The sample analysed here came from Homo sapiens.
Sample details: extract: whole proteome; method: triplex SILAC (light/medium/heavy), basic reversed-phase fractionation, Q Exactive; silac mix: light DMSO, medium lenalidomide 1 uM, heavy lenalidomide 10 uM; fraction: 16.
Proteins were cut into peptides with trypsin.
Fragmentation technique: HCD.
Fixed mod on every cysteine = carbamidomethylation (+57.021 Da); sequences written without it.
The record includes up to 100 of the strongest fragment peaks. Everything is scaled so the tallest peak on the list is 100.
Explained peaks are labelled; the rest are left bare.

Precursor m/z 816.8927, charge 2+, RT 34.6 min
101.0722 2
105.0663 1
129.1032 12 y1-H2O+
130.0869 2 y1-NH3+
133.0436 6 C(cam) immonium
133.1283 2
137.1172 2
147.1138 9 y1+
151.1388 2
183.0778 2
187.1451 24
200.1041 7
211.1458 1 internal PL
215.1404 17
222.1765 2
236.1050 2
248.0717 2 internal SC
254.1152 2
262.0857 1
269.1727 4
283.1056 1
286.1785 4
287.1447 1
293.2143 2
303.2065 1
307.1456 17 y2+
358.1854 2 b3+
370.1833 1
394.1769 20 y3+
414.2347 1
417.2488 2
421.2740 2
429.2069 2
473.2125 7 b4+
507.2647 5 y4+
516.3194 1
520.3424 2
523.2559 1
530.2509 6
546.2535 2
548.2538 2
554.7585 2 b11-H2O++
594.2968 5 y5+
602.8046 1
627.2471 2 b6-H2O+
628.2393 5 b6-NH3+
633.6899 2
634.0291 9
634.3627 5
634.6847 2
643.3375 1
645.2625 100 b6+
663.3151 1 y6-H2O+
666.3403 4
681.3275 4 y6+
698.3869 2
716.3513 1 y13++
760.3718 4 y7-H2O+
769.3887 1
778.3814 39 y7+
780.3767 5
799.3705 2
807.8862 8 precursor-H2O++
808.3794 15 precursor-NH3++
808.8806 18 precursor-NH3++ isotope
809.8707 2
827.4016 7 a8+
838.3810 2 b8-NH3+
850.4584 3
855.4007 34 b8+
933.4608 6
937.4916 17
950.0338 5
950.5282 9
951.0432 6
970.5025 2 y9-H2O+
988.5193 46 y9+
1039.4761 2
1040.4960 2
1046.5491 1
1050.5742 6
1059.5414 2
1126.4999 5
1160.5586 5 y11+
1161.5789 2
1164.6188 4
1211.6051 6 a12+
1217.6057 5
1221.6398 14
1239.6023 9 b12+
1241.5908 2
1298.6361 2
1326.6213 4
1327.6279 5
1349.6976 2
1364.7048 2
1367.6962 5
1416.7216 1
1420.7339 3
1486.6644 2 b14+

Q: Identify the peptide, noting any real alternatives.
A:
1. NSRDGDPLPSSLSCK (very high, 99%)

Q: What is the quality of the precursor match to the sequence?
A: The deviation from the calculated m/z of 816.8859 is +8.3 ppm.

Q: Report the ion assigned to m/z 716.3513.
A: The annotation at m/z 716.3513 is y13++, which stands for the last 13 residues (RDGDPLPSSLSCK), charge 2+.

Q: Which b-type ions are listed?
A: b3, b4, b6, b8, b12 and b14.